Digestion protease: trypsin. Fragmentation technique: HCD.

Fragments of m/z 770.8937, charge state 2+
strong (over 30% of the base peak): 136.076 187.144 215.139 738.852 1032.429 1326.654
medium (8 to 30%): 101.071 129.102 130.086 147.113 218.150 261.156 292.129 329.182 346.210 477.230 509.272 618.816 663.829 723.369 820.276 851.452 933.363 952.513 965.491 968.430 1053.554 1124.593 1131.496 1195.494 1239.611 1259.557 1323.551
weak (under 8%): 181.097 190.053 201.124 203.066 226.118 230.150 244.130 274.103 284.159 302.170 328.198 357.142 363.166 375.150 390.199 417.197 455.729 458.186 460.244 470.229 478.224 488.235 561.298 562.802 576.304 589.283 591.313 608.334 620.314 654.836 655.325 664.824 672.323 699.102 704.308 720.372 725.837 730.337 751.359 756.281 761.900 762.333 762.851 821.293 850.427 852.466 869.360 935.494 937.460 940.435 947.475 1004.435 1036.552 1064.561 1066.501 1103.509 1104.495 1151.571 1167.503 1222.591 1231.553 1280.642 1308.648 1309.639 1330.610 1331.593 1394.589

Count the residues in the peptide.
The peptide has 14 residues.

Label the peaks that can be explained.
y1 +K 147.113, y2 +N 261.156, y3 +E 390.199, y4 +S 477.230, y5 +V 576.304, y6 +F 723.369, y7 +K 851.452, y8 +T 952.513, y9 +T 1053.554, y10 +A 1124.593, y10++ 562.802, y11 +D 1239.611, y11++ 620.314, y12 +S 1326.654, y12++ 663.829, y13++ +L 720.372, b2 +TL 215.139, b3 +S 302.170, b4 +D 417.197, b5 +A 488.235, b6 +T 589.283, b9 +TKF 965.491, b10 +V 1064.561, b12 +SE 1280.642, y1-H2O 129.102, y1-NH3 130.086, y2-NH3 244.130, y11-NH3 1222.591, y12-H2O 1308.648, b3-H2O 284.159, b5-H2O 470.229, b7-H2O 672.323, b9-H2O 947.475, a2 187.144, int(LS) 201.124, int(SD) 203.066, int(TK) 230.150, int(SDA) 274.103, int(SDAT) 375.150

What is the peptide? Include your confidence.
TLSDATTKFVSENK (confidence 0.99)